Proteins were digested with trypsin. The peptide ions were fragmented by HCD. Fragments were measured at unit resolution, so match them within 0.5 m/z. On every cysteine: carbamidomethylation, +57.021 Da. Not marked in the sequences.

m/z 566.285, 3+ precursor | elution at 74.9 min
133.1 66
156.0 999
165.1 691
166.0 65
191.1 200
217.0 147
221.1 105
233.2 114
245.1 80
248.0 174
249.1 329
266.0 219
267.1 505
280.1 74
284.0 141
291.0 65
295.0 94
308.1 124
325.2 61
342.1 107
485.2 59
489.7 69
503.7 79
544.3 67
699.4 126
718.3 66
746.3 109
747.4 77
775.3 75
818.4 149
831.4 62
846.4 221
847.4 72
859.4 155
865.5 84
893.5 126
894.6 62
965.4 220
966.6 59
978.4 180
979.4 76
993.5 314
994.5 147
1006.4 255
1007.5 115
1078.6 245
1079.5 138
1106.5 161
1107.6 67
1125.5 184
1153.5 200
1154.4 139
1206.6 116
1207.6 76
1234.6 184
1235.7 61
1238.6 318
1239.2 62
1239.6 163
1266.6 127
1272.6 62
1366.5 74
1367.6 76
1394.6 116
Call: FCANRPFLFFIQH (prob. 99%)
Chemical formula: C82H113N21O17S
Bonds covered: 9 of 12
Neutral mass: 1695.833 Da
Peptide ends: one end was not made by the enzyme
Interpreted peaks: y(1) = 156.0, y(2) = 284.0, y(4) = 544.3, y(12)++ = 775.3, b(2) = 308.1, b(5)++ = 325.2, b(6) = 746.3, b(7) = 893.5, b(8) = 1006.4, b(8)++ = 503.7, b(9) = 1153.5, y(2)-H2O = 266.0, y(2)-NH3 = 267.1, a(2) = 280.1, b(7) iso1 = 894.6, b(8) iso1 = 1007.5, b(9) iso1 = 1154.4